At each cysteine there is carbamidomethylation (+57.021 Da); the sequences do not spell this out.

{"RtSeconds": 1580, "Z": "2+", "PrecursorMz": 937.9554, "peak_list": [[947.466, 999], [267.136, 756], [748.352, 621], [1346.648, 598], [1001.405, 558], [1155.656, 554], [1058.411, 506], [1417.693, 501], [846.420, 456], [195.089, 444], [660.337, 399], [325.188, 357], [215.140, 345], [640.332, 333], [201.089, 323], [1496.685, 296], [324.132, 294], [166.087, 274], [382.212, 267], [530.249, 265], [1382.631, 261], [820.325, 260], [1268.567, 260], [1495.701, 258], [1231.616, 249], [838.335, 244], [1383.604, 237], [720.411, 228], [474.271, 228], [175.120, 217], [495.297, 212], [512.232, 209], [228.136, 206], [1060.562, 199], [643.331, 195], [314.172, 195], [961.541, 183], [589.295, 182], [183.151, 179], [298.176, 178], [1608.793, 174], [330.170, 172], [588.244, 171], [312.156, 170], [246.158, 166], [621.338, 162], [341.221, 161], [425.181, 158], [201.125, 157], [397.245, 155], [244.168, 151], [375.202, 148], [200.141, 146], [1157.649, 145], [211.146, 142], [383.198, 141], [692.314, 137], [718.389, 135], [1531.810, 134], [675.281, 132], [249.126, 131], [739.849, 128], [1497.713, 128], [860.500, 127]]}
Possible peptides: {"GHETYSYYGPLNLLTF": "99%"}
Modifications: none | Calculated mass: 1873.8887 Da | Error: +4.0 ppm | Backbone bonds with an ion: 11 of 15 | Cleavage: one end was not made by the enzyme | Order not fixed by the main ion series: G1-H2, G9-L11, N12-L13
Marked peaks: y2 at 267.14 | b13++ at 748.35 | b8 at 1001.41 | b15-H2O++ at 846.42 | b2 at 195.09 | int(PLN) at 325.19 | b3 at 324.13 | y1 at 166.09 | int(GPLN) at 382.21 | b7-H2O at 820.33 | b11 at 1268.57 | b13 at 1495.70 | b7 at 838.34 | b14 at 1608.79 | b5 at 588.24 | int(LNL) at 341.22 | b4 at 425.18 | b6 at 675.28 | y2-H2O at 249.13

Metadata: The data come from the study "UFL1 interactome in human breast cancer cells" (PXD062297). Biological source: Homo sapiens. Sample details: strain: MDA-MB-231; material: cells; genotype: stable expression of Flag-UFL1; treatment: MG132; anti-Flag pull-down of Flag-UFL1; time: 6 h MG132; extract: anti-Flag immunoprecipitate, in-gel tryptic digest. The protein sample was treated with trypsin for digestion. Fragmentation by HCD; spectra measured on Q Exactive.